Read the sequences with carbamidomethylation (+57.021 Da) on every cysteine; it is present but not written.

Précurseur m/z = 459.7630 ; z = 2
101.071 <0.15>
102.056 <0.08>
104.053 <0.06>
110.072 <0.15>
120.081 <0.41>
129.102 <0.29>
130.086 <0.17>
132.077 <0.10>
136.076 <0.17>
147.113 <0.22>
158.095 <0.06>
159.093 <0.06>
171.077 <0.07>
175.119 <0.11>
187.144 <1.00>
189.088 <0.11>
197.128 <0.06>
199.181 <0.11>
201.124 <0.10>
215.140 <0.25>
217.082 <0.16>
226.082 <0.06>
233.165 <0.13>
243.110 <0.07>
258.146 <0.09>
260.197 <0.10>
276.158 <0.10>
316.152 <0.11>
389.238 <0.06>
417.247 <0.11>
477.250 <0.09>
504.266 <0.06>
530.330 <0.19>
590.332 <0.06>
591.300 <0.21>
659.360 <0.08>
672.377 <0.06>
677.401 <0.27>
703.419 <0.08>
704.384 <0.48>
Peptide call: TLISDIEK, probability 0.99
Modified residues: none
Elemental formula: C40H71N9O15
Explained intensity: 52%
Bond coverage: 6 of 7
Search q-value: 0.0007
Residues the ladder does not order: T1-L2
Explained peaks:
101.071 <0.15> = none
102.056 <0.08> = immonium E
104.053 <0.06> = none
110.072 <0.15> = none
120.081 <0.41> = none
129.102 <0.29> = y1-H2O
130.086 <0.17> = y1-NH3
132.077 <0.10> = none
136.076 <0.17> = none
147.113 <0.22> = y1
158.095 <0.06> = none
159.093 <0.06> = none
171.077 <0.07> = none
175.119 <0.11> = none
187.144 <1.00> = a2
189.088 <0.11> = none
197.128 <0.06> = b2-H2O
199.181 <0.11> = none
201.124 <0.10> = int(IS)
215.140 <0.25> = b2
217.082 <0.16> = none
226.082 <0.06> = none
233.165 <0.13> = none
243.110 <0.07> = none
258.146 <0.09> = y2-H2O
260.197 <0.10> = none
276.158 <0.10> = y2
316.152 <0.11> = int(ISD)
389.238 <0.06> = y3
417.247 <0.11> = none
477.250 <0.09> = none
504.266 <0.06> = y4
530.330 <0.19> = none
590.332 <0.06> = none
591.300 <0.21> = y5
659.360 <0.08> = none
672.377 <0.06> = none
677.401 <0.27> = none
703.419 <0.08> = none
704.384 <0.48> = y6

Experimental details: The study characterises S-adenosylmethionine synthetase (PfSAMS) of Plasmodium falciparum with a conditional knockdown and proximity-dependent biotin identification (BioID). Parasite lines expressing PfSAMS fused to GFP-BirA were biotin-labelled, and biotinylated proteins from schizonts or gametocytes were enriched on streptavidin and compared with controls to define the PfSAMS interaction network. Recorded for this sample: organism: Plasmodium falciparum; strain: NF54; extract: streptavidin pull-down of biotinylated proteins; method: nanoLC-MS/MS Orbitrap Exploris 480 DDA positive mode. The enzyme used for digestion was trypsin. Fragmented using HCD.